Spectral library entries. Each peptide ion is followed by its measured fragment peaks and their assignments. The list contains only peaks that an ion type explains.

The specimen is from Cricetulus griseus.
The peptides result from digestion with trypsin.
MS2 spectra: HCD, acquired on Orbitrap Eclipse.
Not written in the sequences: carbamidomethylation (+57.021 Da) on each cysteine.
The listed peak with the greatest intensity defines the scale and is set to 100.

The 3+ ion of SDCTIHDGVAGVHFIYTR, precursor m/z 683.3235
[175.1182,24.4](y1) [203.0645,11.7](b2) [228.1331,9.0](internal GVA) [285.1317,9.8](internal HF) [363.0931,13.0](b3) [418.7238,80.6](y6++) [439.2295,18.8](y3) [446.1305,14.6](b4-H2O)
[464.1388,14.3](b4) [532.2877,24.9](y9++) [552.3154,42.8](y4) [610.3259,29.2](y11++) [615.9718,50.3](y16+++) [667.8414,32.4](y12++) [675.2975,27.3](b13++) [677.3210,17.2](precursor-H2O+++)
[699.3820,100.0](y5) [714.2818,8.9](b6) [736.3747,91.5](y13++) [792.9183,25.5](y14++) [836.4369,50.2](y6) [923.4423,10.6](y16++) [985.4014,13.8](b9) [992.5292,22.0](y8)
[1056.4253,11.6](b10) [1063.5690,22.9](y9) [1113.4587,30.8](b11) [1212.5237,38.7](b12) [1219.6376,15.5](y11)
How sure: 0.99

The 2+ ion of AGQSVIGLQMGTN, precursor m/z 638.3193
[133.0604,100.0](y1) [159.1127,12.3](internal SV-CO) [186.0858,12.7](internal GQ) [187.1060,10.7](internal SV) [216.0978,25.8](y2-H2O) [217.0828,10.1](y2-NH3) [234.1088,30.9](y2) [257.1240,37.9](b3)
[273.1191,35.2](y3-H2O) [291.1295,15.9](y3) [299.1706,45.5](internal GLQ) [326.1464,38.4](b4-H2O) [344.1551,13.5](b4) [404.1599,42.9](y4-H2O) [415.2317,20.8](a5) [422.1725,31.9](y4)
[425.2119,47.3](b5-H2O) [430.2093,15.1](internal GLQM) [443.2276,22.8](b5) [532.2177,25.7](y5-H2O) [538.2942,11.1](b6-H2O) [550.2308,24.7](y5) [556.3134,12.8](b6) [702.3270,25.6](y7-H2O)
[815.3963,10.5](y8-H2O) [833.4185,12.2](y8)
How sure: 0.99